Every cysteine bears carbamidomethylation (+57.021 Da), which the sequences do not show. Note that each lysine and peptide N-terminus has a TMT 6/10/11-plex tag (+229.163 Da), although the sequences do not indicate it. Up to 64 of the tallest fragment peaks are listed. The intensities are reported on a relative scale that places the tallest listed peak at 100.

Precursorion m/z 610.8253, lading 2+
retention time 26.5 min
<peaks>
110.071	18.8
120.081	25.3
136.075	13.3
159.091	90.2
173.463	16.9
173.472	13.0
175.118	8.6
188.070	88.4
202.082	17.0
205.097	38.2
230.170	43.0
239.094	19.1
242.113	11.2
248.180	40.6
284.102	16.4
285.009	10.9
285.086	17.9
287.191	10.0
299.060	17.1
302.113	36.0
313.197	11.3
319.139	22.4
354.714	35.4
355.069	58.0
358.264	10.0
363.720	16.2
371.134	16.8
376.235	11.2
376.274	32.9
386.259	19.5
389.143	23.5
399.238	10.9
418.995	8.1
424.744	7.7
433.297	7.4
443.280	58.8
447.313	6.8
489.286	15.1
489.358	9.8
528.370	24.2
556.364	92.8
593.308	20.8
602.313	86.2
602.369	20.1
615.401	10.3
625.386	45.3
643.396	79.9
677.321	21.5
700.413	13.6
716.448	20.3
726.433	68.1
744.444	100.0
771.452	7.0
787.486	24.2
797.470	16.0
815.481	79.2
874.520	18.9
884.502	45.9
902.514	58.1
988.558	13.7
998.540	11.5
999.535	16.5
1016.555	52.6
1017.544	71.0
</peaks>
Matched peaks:
- y(1) +W, 205.097
- y(2) +N, 319.139
- b(1) +G, 287.191
- b(2) +V, 386.259
- b(3) +G, 443.280
- b(4) +L, 556.364
- b(5) +S, 643.396
- b(6) +T, 744.444
- b(7) +A, 815.481
- b(8) +S, 902.514
- b(9) +N, 1016.555
- y(2)-NH3, 302.113
- y(3)-NH3, 389.143
- b(5)-H2O, 625.386
- b(6)-H2O, 726.433
- b(7)-H2O, 797.470
- b(8)-H2O, 884.502
- b(9)-H2O, 998.540
- b(9)-NH3, 999.535
- a(2), 358.264
- a(4), 528.370
- a(5), 615.401
- a(6), 716.448
- a(7), 787.486
- a(8), 874.520
- a(9), 988.558
- prec-NH3++, 602.313
- int. SN, 202.082
- immonium W, 159.091
- tag ion, 230.170
Interpretation: GVGLSTASNW (more likely than not); or GVGISTASNW (less likely)
The sequence fits with Ile and with Leu.

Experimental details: Taxonomy: Thermochaetoides thermophila. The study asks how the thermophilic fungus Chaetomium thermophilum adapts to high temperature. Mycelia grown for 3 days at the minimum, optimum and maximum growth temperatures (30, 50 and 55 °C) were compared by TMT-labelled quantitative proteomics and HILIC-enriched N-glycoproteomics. Digestion protease: trypsin. Which instrument and fragmentation? Q Exactive Plus and HCD.